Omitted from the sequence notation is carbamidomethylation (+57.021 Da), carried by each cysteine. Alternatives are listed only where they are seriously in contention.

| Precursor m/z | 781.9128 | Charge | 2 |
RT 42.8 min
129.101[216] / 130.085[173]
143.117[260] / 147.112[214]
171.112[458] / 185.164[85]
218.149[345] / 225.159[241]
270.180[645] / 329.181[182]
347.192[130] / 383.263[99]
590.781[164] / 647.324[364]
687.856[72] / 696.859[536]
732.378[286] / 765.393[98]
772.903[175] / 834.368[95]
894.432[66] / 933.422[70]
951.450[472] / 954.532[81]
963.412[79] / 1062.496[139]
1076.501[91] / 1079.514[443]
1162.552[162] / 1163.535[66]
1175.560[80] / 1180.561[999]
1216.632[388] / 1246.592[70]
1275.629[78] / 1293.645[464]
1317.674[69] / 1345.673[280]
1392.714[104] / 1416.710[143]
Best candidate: VAVLTQGERFDEAK
Certainty: 99%
Mods: none
Elemental formula: C68H111N19O23
Calculated mass: 1561.8100 Da
Error: +0.7 ppm
Explained intensity: 91%
Cleavages seen: 12 of 13
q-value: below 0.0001
Observed mass: 1561.811 Da
Order not shown by the fragments: F10-D11
Matched peaks: [(1180.561, "y10"), (270.180, "b3"), (696.859, "y12(2+)"), (951.450, "y8"), (1293.645, "y11"), (171.112, "b2"), (1079.514, "y9"), (1216.632, "b11"), (647.324, "y11(2+)"), (218.149, "y2"), (732.378, "y13(2+)"), (1345.673, "b12"), (143.117, "a2"), (129.101, "y1-H2O"), (147.112, "y1"), (329.181, "y3-H2O"), (772.903, "precursor-H2O(2+)"), (130.085, "y1-NH3"), (590.781, "y10(2+)"), (1162.552, "y10-H2O"), (1416.710, "b13"), (1062.496, "y9-NH3"), (347.192, "y3"), (1392.714, "y12"), (383.263, "b4"), (765.393, "y6"), (954.532, "b9"), (1275.629, "y11-H2O"), (687.856, "y12-H2O(2+)"), (1317.674, "a12"), (1163.535, "y10-NH3"), (894.432, "y7")]

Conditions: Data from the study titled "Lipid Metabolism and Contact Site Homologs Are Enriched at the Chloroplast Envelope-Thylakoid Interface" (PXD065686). Origin (species): Lathyrus oleraceus. Sample details: material: chloroplast membrane fraction; extract: sucrose gradient membrane fraction, in-gel tryptic digest. Enzymatic digestion was performed using trypsin. Tandem mass spectra were obtained on Orbitrap Eclipse.